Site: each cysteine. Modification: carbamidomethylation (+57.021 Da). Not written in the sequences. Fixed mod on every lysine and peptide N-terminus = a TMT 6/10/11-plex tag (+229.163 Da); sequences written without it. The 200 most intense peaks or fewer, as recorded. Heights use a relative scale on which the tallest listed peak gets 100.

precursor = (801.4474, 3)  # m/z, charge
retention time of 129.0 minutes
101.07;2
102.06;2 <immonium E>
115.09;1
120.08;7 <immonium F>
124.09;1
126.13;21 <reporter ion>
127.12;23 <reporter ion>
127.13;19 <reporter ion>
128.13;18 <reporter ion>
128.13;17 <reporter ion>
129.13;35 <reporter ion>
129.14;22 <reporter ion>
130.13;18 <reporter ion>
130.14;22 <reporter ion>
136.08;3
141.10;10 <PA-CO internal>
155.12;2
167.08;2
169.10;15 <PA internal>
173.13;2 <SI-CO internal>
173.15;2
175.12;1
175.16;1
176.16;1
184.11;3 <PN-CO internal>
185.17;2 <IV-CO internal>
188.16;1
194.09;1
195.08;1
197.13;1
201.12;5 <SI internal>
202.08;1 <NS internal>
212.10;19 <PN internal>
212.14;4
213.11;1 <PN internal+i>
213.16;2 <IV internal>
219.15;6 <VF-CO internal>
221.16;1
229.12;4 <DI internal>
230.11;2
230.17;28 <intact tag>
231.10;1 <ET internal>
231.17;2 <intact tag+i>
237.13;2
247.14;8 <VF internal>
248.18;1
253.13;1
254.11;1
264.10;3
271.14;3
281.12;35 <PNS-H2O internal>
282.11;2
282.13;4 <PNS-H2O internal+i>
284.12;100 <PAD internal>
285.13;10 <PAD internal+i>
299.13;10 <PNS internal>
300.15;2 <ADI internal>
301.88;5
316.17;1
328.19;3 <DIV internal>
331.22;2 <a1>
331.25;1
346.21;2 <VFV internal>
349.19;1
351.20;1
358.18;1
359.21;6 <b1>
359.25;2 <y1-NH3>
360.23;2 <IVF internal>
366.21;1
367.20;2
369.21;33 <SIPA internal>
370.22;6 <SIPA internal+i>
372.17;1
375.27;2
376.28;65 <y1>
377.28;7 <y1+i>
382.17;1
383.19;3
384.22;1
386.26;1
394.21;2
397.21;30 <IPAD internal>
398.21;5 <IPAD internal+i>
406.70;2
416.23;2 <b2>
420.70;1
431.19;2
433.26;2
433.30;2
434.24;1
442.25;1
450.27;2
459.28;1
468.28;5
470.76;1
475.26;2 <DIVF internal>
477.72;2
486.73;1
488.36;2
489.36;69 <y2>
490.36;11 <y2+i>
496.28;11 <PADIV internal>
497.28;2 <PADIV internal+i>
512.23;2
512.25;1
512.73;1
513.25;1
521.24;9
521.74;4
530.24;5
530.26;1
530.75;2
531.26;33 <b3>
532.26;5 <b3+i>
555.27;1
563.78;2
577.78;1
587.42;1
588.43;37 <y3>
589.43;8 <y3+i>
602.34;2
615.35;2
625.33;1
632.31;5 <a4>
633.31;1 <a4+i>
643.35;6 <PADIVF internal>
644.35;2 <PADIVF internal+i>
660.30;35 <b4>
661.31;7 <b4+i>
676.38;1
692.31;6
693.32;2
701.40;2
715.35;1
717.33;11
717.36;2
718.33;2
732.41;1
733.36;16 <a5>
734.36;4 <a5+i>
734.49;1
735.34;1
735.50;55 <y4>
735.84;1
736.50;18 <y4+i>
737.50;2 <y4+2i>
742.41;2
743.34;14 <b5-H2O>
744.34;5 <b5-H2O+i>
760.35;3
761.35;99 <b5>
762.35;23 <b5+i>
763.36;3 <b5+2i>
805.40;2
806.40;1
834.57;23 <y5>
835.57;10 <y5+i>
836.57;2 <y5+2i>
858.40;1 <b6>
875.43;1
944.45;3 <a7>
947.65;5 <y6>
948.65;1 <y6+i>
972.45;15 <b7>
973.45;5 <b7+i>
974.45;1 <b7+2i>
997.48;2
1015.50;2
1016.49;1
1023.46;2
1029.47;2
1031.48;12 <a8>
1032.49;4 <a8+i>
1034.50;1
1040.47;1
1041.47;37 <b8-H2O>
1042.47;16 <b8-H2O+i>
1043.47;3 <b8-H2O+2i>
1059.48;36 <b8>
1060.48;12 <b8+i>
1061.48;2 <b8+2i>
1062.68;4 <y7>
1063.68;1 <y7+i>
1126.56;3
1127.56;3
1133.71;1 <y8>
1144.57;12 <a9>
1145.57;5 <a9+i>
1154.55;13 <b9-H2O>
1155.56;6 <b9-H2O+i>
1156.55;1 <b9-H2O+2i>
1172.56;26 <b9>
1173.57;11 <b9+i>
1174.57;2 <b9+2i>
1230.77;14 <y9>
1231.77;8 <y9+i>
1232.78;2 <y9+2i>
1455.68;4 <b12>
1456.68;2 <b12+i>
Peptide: EGDETPNSIPADIVFVIK - 0.99
PTMs: only the fixed ones | Formula: C103[13C]8H178N22[15N]2O34 | Calculated monoisotopic mass: 2401.3146 Da | Precursor mass error: +2.4 ppm | Bond coverage: 17 of 17 | Taxon: Mus musculus | Residues whose order the peaks leave open: none

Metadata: This one is from Mus musculus. Sample conditions: material: heart; mixed conditions: sexes and strains or genotypes in one TMT set; fraction: 3. The protease used was trypsin. Data were collected with HCD fragmentation on Q Exactive HF.